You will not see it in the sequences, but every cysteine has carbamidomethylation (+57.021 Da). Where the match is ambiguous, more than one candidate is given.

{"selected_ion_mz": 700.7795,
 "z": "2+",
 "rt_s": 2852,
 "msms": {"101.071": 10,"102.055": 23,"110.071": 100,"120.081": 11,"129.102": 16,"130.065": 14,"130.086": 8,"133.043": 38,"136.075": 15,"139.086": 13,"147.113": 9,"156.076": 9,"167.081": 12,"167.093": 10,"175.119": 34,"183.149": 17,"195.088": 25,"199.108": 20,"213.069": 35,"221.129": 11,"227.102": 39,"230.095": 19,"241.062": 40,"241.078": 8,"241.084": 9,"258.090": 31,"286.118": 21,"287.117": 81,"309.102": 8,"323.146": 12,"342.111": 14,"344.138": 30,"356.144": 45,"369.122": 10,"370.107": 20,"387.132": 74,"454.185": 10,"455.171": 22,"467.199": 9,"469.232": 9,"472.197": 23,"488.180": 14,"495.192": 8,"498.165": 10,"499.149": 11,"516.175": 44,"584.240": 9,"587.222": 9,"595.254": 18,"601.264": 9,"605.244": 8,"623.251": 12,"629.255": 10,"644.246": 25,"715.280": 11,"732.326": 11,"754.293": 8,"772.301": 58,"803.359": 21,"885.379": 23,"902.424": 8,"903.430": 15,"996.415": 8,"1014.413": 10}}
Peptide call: CPEEIGAGDQGHM (confidence 0.99)
Elemental formula: C55H85N17O22S2 | Error: -3.7 ppm | Backbone bonds with an ion: 10 of 12 | Organism: Arabidopsis thaliana | Neutral mass: 1399.544 Da | Order not fixed by the main ion series: C1-P2, H12-M13
Explained peaks:
- 110.07: Imm-H
- 287.12: y2+
- 387.13: b3+
- 772.30: y8+
- 356.14: internal PEE
- 516.18: b4+
- 227.10: internal PE
- 133.04: a1+
- 258.09: b2+
- 344.14: y3+
- 195.09: internal GH
- 644.25: y6+
- 885.38: y9+
- 102.06: Imm-E
- 472.20: y4+
- 455.17: y4-NH3+
- 199.11: internal PE-CO
- 230.10: a2+
- 488.18: a4+
- 323.15: internal QGH
- 715.28: y7+
- 454.19: y4-H2O+
- 629.26: b5+
- 101.07: Imm-Q
- 167.09: internal GH-CO
- 369.12: b3-H2O+
- 498.17: b4-H2O+
- 587.22: y5+
- 469.23: internal PEEI
- 601.26: a5+
- 996.42: y10-H2O+
- 754.29: y8-H2O+

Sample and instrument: Species: Arabidopsis thaliana. Experimental condition: genotype: FER-GFP transgenic; treatment: FER-GFP pull-down. The enzyme used for digestion was trypsin. Instrument = Q Exactive Plus; fragmentation = HCD.